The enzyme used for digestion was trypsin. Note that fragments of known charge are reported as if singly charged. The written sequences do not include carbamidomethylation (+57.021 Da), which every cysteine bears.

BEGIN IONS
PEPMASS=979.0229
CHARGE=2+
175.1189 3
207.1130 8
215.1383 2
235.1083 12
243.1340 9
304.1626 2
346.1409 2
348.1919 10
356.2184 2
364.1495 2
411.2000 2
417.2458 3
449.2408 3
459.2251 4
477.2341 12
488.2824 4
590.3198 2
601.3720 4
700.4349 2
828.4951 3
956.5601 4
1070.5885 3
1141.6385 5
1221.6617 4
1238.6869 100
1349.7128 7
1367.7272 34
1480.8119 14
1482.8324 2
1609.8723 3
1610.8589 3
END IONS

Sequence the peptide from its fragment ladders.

Precursor neutral mass is 1956.031 Da (m/z 979.0229, charge state 2+).

y ladder from the C-terminus, baseline water + proton = 19.018:
y1 175.1189: +156.1011 = R
y2 304.1626: +129.0437 = E
y3 417.2458: +113.0832 = L/I
y4 488.2824: +71.0366 = A
y5 601.3720: +113.0896 = L/I
y6 700.4349: +99.0629 = V
y7 828.4951: +128.0602 = Q
y8 956.5601: +128.0650 = Q
y9 1070.5885: +114.0284 = N
y10 1141.6385: +71.0500 = A
y11 1238.6869: +97.0484 = P
y12 1367.7272: +129.0403 = E
y13 1480.8119: +113.0847 = L/I
Taking the last y ion from MH+ leaves 476.23 = an unresolved gap

b series, reading in from the N-terminus, initial value a proton (1.007):
b2 235.1083: +234.1010 = a gap (could be A + Y, or F + S, or H + P, in either order)
b3 348.1919: +113.0836 = L/I
b4 477.2341: +129.0422 = E
b5 590.3198: +113.0857 = L/I

Sequence with mass gaps: (234.1010 Da)LELEPANQQVLALER. L = Leu or Ile.

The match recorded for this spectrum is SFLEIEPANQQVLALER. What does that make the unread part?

The gap of 234.1010 is SF, calculated 234.100.
Its calculated mass is 1956.032 Da, and the precursor gives 1956.031.

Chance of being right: 99%
Annotated peaks:
175.1189: y(1)
207.1130: a(2)
215.1383: internal LE-CO
235.1083: b(2)
243.1340: internal LE
304.1626: y(2)
348.1919: b(3)
356.2184: internal LEI
411.2000: internal PANQ
417.2458: y(3)
449.2408: a(4)
459.2251: b(4)-H2O
477.2341: b(4)
488.2824: y(4)
590.3198: b(5)
601.3720: y(5)
700.4349: y(6)
828.4951: y(7)
956.5601: y(8)
1070.5885: y(9)
1141.6385: y(10)
1221.6617: y(11)-NH3
1238.6869: y(11)
1349.7128: y(12)-H2O
1367.7272: y(12)
1480.8119: y(13)